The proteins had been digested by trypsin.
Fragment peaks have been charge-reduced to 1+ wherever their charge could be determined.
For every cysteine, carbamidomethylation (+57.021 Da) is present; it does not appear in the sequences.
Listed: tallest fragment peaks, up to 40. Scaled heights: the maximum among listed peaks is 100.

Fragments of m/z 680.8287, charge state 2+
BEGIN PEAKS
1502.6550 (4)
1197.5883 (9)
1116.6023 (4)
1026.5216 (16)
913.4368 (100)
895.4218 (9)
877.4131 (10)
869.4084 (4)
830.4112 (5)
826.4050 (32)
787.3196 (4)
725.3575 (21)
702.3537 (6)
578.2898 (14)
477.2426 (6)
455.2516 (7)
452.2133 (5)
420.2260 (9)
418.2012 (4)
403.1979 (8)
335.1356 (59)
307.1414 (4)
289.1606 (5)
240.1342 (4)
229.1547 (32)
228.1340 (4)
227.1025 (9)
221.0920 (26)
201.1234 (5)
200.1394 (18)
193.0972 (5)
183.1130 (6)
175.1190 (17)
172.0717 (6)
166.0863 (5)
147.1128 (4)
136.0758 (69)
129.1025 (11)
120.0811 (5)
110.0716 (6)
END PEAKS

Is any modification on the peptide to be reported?
Modifications to report: none.

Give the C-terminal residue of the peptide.
It is arginine (R).

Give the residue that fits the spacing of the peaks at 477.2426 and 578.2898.
Gap: 101.0472 | Match: threonine (T) | Residue mass: 101.0477

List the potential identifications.
YGNISTFTNSTR
Match confidence: 99%

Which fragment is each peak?
y1 at 175.1190, y4 at 477.2426, y5 at 578.2898, y6 at 725.3575, y7 at 826.4050, y8 at 913.4368, y9 at 1026.5216, y11 at 1197.5883, b2 at 221.0920, b3 at 335.1356, y8-H2O at 895.4218, a2 at 193.0972, a3 at 307.1414, internal GN at 172.0717, internal IS-H2O at 183.1130, internal NI-CO at 200.1394, internal IS at 201.1234, internal NI at 228.1340, imm(F) at 120.0811, imm(Y) at 136.0758

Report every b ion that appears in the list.
b2 and b3.

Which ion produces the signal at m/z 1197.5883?
What appears at m/z 1197.5883 is y11, namely the last 11 residues (GNISTFTNSTR), charge 1+.